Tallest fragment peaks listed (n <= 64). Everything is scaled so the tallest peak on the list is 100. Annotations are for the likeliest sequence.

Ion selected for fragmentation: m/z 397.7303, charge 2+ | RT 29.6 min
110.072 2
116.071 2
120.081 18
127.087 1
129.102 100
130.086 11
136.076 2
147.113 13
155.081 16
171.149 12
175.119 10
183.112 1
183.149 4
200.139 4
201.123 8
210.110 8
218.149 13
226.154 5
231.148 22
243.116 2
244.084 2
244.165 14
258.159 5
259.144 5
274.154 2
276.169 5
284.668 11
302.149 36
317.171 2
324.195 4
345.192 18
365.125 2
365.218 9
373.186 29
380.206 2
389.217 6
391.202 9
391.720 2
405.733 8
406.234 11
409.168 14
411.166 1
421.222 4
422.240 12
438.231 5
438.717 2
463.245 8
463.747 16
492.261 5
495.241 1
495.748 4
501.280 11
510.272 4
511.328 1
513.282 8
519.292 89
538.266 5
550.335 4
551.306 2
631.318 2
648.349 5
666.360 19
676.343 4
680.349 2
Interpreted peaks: immonium F at 120.081; y1-H2O at 129.102; y1-NH3 at 130.086; y1 at 147.113; y2-H2O at 200.139; y2-NH3 at 201.123; y2 at 218.149; b2-H2O at 258.159; b2-NH3 at 259.144; b2 at 276.169; int FPG at 302.149; y3 at 365.218; int PGFA at 373.186; parent-NH3++ at 389.217; y4 at 422.240; y5 at 519.292; b6-NH3 at 631.318; b6 at 648.349; y6 at 666.360
Interpretation: KFPGFAK [0.99]
Mass error: -3.3 ppm; Intensity explained: 59%; Source protein: Sorting nexin-9 (SNX9, Q9Y5X1); Protein positions: 207-213; Precursor neutral mass: 793.446 Da

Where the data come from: This sample is of Homo sapiens origin. Note that fragmentation was by HCD.